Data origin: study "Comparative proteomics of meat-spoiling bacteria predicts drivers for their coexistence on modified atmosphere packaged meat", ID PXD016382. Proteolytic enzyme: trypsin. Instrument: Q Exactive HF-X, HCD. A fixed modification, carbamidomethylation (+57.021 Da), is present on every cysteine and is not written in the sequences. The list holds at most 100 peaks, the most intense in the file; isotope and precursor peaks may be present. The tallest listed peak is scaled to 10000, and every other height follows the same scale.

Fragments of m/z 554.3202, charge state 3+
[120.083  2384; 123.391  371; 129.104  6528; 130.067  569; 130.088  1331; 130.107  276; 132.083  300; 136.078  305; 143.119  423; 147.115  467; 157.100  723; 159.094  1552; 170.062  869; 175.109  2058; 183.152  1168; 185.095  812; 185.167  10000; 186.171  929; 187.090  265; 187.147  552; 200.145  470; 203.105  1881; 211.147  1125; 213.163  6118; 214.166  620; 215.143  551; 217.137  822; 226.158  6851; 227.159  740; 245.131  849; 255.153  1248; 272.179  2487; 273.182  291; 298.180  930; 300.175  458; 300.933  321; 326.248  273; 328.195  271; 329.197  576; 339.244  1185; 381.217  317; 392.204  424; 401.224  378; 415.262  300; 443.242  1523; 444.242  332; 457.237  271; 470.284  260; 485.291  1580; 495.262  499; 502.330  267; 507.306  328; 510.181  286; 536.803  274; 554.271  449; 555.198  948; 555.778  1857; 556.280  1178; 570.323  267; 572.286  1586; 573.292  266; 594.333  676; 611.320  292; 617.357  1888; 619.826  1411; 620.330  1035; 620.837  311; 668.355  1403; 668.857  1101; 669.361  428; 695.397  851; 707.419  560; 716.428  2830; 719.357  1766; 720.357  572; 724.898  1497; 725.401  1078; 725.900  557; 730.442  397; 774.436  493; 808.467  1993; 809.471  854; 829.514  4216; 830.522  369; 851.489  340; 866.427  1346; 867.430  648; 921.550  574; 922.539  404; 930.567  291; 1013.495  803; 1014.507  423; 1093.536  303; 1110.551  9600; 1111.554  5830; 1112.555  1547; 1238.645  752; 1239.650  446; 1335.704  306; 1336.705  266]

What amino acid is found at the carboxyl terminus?
R, that is, arginine.

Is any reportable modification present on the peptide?
No.

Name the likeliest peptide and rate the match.
IVLPKPFFFENGPR
ID confidence: confident, 99%
Close rivals: none found

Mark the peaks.
120.083 imm. F; 185.167 a2; 186.171 a2 isotope; 213.163 b2; 214.166 b2 isotope; 326.248 b3; 329.197 y3; 339.244 internal LPK; 392.204 internal PFF; 443.242 y4; 444.242 y4 isotope; 470.284 internal PKPF; 572.286 y5; 573.292 y5 isotope; 611.320 y10-NH3++; 619.826 y10++; 620.330 y10++ isotope; 620.837 y10++ 2nd isotope; 668.355 y11++; 668.857 y11++ isotope; 669.361 y11++ 2nd isotope; 695.397 b12++; 719.357 y6; 720.357 y6 isotope; 724.898 y12++; 725.401 y12++ isotope; 725.900 y12++ 2nd isotope; 774.436 y13++; 866.427 y7; 867.430 y7 isotope; 1013.495 y8; 1014.507 y8 isotope; 1110.551 y9; 1111.554 y9 isotope; 1112.555 y9 2nd isotope; 1238.645 y10; 1239.650 y10 isotope; 1335.704 y11; 1336.705 y11 isotope

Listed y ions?
y3, y4, y5, y6, y7, y8, y9, y10, y11, y12 and y13.

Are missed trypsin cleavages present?
No.